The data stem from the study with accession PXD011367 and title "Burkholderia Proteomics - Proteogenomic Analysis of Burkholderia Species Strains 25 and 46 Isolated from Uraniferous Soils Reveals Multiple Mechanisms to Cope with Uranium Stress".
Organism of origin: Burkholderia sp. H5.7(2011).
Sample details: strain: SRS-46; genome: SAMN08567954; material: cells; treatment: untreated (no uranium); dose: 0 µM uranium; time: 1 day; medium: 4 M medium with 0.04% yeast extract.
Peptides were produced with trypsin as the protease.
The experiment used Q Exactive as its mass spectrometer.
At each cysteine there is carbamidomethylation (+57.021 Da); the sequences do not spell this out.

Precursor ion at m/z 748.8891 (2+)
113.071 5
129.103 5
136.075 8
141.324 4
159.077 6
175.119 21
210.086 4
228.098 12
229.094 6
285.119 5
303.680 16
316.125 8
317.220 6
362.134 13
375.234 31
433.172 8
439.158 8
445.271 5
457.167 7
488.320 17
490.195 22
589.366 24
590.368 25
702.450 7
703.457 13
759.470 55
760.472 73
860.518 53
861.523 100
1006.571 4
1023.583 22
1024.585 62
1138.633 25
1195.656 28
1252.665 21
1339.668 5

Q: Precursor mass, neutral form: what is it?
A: Computed: 1495.764 Da. Method: (m/z − 1.00728) × 2.

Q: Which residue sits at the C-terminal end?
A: Arginine, symbol R.

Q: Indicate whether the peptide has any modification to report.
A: None.

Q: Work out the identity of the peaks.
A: 136.075 = immonium Y, 159.077 = b2, 175.119 = y1, 228.098 = b3-H2O, 229.094 = internal-GGN, 285.119 = b4-H2O, 316.125 = internal-SGGN, 375.234 = y3, 457.167 = b6-NH3, 488.320 = y4, 589.366 = y5, 702.450 = y6, 759.470 = y7, 860.518 = y8, 1023.583 = y9

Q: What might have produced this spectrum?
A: ASSGGNYTGLTITVR [99%]

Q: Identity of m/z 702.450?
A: It is y6 at m/z 702.450: the last 6 residues (LTITVR), charge 1+.

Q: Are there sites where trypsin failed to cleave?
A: Count: 0.